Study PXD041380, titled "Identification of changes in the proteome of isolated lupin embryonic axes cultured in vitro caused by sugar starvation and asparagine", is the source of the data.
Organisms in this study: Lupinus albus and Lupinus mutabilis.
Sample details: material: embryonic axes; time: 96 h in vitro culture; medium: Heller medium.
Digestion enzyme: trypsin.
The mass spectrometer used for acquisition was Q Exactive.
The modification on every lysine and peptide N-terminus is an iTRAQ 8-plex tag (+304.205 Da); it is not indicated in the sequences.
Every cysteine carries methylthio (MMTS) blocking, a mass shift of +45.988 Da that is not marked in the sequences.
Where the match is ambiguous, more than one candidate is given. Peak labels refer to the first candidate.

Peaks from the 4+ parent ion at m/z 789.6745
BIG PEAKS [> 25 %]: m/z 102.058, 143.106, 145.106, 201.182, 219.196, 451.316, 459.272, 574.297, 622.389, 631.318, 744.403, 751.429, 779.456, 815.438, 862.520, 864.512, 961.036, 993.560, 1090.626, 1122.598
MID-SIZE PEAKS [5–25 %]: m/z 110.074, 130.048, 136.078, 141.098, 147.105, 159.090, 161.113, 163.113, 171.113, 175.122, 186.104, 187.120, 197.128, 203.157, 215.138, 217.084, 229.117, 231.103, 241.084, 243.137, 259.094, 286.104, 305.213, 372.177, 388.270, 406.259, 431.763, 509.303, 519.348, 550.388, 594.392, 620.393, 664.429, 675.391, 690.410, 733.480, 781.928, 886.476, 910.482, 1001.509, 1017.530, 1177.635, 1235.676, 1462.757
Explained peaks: 175.122 -> y1, 459.272 -> y5, 574.297 -> y6, 631.318 -> y7, 744.403 -> y8, 815.438 -> y9, 886.476 -> y10, 1001.509 -> y11, 781.928 -> y13^2, 910.482 -> y15^2, 1017.530 -> y17^2, 509.303 -> b2, 622.389 -> b3, 751.429 -> b4, 864.512 -> b5, 993.560 -> b6, 1122.598 -> b7, 1235.676 -> b8, 1462.757 -> b22^2, 594.392 -> a3, 171.113 -> internal GL, 197.128 -> internal IT-H2O, 215.138 -> internal IT, 241.084 -> internal EE-H2O, 243.137 -> internal LQ(+0.98), 259.094 -> internal EE, 372.177 -> internal Q(+0.98)LE, 690.410 -> internal QEK, 305.213 -> intact tag
Assignment: FGLQ(+0.98)LEEITEQEKDAALGN(+0.98)GGLGR
Estimated confidence: high
Chemical formula: C123[13C]14H223N35[15N]2O47
Precursor error: +2.6 ppm
Bond coverage: 18 of 23
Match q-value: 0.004
Protein match: Alpha-1,4 glucan phosphorylase (Lalb_Chr15g0082621, A0A6A4P9Y9)
Protein positions: 121-144
Observed mass: 3154.669 Da